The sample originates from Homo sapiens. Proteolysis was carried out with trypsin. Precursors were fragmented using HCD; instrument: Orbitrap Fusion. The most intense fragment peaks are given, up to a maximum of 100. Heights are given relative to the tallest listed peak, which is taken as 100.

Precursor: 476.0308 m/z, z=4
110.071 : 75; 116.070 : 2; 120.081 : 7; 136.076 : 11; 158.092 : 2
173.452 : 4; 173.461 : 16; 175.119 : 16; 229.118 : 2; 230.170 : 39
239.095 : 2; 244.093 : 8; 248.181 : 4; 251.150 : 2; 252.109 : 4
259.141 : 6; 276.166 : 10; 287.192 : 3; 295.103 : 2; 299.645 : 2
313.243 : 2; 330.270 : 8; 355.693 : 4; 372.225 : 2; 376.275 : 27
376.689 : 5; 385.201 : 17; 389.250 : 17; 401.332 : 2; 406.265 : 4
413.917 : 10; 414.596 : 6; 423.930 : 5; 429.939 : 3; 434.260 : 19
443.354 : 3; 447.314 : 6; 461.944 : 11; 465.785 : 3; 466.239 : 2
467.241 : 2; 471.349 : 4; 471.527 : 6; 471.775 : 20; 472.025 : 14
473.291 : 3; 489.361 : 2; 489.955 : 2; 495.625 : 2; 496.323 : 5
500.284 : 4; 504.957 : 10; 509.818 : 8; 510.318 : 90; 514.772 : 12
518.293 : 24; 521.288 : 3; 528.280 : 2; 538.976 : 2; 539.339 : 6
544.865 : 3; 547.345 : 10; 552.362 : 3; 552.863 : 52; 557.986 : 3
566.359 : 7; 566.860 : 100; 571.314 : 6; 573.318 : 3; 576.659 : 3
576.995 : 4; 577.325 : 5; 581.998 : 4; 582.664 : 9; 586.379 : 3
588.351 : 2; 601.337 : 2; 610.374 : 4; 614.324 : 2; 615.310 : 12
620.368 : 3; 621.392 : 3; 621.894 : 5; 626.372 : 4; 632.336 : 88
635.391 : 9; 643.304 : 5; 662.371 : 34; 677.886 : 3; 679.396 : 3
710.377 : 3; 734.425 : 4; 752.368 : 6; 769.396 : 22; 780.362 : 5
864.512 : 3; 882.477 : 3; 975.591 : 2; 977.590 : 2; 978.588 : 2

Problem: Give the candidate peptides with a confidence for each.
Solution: (tmt)-GFLDK(tmt)LHNEITR [firm]

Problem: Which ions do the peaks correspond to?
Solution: [(566.860, "b6(2+)"), (510.318, "b5(2+)"), (632.336, "y5"), (110.071, "immonium H"), (230.170, "intact tag"), (662.371, "b4"), (518.293, "y4"), (769.396, "y6"), (471.775, "p-17(4+)"), (434.260, "b2"), (389.250, "y3"), (385.201, "y6(2+)"), (175.119, "y1"), (472.025, "p-17(4+) M+1"), (615.310, "y5-17"), (461.944, "b8(3+)"), (504.957, "b9(3+)"), (276.166, "y2"), (413.917, "y8(3+)"), (547.345, "b3"), (635.391, "b7(2+)"), (244.093, "int. NE"), (120.081, "immonium F"), (752.368, "y6-17"), (259.141, "y2-17"), (471.527, "p-18(4+)"), (423.930, "b7(3+)"), (376.689, "y6-17(2+)"), (500.284, "y4-18"), (471.349, "int. K(tmt)L"), (252.109, "int. HN"), (734.425, "y10(2+)"), (406.265, "a2"), (677.886, "y9(2+)"), (473.291, "int. DK(tmt)"), (882.477, "y7"), (287.192, "b1"), (620.368, "y8(2+)"), (443.354, "int. K(tmt)L-28"), (586.379, "int. LDK(tmt)"), (489.955, "y10(3+)"), (372.225, "y3-17"), (614.324, "y5-18"), (251.150, "int. LH"), (538.976, "y11(3+)"), (229.118, "int. LD"), (158.092, "y1-17")]

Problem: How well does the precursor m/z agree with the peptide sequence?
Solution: The error is +0.2 ppm relative to the theoretical m/z of 476.0307.

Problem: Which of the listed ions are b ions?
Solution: b1, b2, b3, b4, b5, b6, b7, b8 and b9.